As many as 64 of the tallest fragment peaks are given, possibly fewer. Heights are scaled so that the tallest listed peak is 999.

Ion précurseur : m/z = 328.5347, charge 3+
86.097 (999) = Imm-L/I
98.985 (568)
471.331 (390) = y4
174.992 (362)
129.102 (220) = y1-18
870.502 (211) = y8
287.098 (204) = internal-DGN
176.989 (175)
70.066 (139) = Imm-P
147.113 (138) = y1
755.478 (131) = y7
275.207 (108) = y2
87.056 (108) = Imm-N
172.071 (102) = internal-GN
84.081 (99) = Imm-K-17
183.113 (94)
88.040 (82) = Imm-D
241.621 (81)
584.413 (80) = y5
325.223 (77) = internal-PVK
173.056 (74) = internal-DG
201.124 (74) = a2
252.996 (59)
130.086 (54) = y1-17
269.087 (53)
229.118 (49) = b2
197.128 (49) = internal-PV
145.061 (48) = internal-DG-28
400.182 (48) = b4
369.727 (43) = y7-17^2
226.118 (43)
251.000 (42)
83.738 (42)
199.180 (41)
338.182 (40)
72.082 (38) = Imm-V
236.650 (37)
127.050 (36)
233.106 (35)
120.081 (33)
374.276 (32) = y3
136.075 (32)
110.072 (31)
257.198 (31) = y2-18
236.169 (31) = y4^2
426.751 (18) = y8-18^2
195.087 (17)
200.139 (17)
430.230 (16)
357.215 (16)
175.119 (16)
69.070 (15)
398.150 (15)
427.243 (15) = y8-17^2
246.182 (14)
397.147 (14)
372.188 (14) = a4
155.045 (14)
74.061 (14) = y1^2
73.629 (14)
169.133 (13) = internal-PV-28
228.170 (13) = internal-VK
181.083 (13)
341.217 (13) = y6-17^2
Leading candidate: LDGNLPVKK, 99%
Precursor error: +1.2 ppm | Bond coverage: 7 of 8 | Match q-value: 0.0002 | Precursor neutral mass: 982.582 Da | Order not fixed by the main ion series: G3-N4

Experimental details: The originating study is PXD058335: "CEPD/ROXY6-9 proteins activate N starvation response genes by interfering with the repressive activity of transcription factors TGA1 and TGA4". organism=Arabidopsis thaliana. The sample: strain: Col-0; material: root; treatment: biotin 150 µM, 1 h; extract: streptavidin pull-down of biotinylated proteins. Cleaved with trypsin. Acquired on Q Exactive HF. Charge deconvolution was applied to those fragments whose charge was readable.